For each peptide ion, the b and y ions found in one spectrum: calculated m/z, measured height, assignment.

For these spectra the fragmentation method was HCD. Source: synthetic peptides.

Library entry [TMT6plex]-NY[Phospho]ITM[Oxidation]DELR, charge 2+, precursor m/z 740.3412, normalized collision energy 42
175.119  929 y1
288.203  999 y2
344.213  420 b1
417.246  739 y3
532.273  140 y4
587.243  460 b2
700.327  320 b3
801.375  140 b4
1063.437  20 b6

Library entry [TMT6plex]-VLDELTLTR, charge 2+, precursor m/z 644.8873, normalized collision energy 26
175.119  370 y1
276.167  50 y2
329.239  390 b1
389.251  40 y3
442.323  150 b2
557.350  999 b3
603.382  310 y5
686.392  320 b4
732.425  959 y6
799.476  160 b5
847.452  170 y7
900.524  230 b6
960.536  470 y8
1013.608  140 b7
1114.656  210 b8

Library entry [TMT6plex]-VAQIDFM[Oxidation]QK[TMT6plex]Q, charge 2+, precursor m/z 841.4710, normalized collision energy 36
147.076  20 y1
329.239  669 b1
400.276  490 b2
504.334  270 y2
528.334  789 b3
632.393  260 y3
641.418  290 b4
756.445  999 b5
768.436  60 b9²⁺
779.428  40 y4
903.514  320 b6
926.497  100 y5
1041.524  60 y6
1050.549  30 b7
1154.608  40 y7
1178.608  20 b8
1282.666  30 y8
1353.703  70 y9

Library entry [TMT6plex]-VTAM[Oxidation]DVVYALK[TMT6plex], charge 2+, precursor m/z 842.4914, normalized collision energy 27
329.239  999 b1
376.276  929 y1
430.286  360 b2
489.360  490 y2
501.323  330 b3
560.397  519 y3
648.359  190 b4
723.460  659 y4
763.386  709 b5
822.529  490 y5
862.454  380 b6
921.597  799 y6
961.523  320 b7
1036.624  140 y7
1124.586  190 b8
1183.659  130 y8
1195.623  240 b9
1254.697  60 y9
1308.707  190 b10
1355.744  380 y10

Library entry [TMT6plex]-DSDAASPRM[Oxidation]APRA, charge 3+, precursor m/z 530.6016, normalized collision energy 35
343.209  94 y3
345.197  94 b1
407.721  21 y7²⁺
414.246  146 y4
432.229  31 b2
451.237  21 y8²⁺
486.756  83 y9²⁺
515.262  125 b8²⁺
522.274  333 y10²⁺
547.256  999 b3
561.281  52 y5
588.779  21 b9²⁺
618.293  364 b4
623.304  52 y12²⁺
624.298  83 b10²⁺
672.824  10 b11²⁺
689.330  302 b5
776.362  125 b6

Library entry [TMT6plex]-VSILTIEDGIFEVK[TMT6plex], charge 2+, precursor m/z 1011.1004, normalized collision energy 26
329.239  529 b1
376.276  749 y1
416.271  190 b2
475.344  440 y2
529.355  490 b3
604.387  210 y3
642.439  629 b4
743.486  330 b5
751.455  380 y4
856.570  410 b6
864.539  40 y5
921.561  999 y6
985.613  260 b7
1036.588  250 y7
1100.640  689 b8
1165.630  330 y8
1270.746  130 b10
1278.714  120 y9
1379.762  160 y10
1417.814  40 b11
1492.846  60 y11
1546.857  50 b12
1645.925  50 b13

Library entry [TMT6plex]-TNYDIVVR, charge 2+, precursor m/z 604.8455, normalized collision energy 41
175.119  509 y1
274.187  60 y2
331.218  80 b1
373.256  50 y3
445.261  130 b2
486.340  529 y4
601.367  50 y5
608.324  80 b3
723.351  999 b4
764.430  30 y6
836.435  340 b5
878.473  60 y7
935.504  120 b6

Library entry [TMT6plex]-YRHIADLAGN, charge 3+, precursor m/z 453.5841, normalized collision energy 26
133.061  300 y1
190.082  160 y2
261.119  20 y3
343.700  10 b3²⁺
400.242  20 b4²⁺
435.761  30 b5²⁺
493.274  869 b6²⁺
549.335  60 b2
549.817  779 b7²⁺
585.335  889 b8²⁺
613.846  999 b9²⁺

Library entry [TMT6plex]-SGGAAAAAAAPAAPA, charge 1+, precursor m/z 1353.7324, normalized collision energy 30
187.108  50 y2
258.145  40 y3
317.202  40 b1
426.235  80 y5
431.245  40 b3
502.282  90 b4
573.319  160 b5
644.357  320 b6
715.394  350 b7
786.431  569 b8
857.468  989 b9
928.505  999 b10
1096.595  180 b12
1167.632  190 b13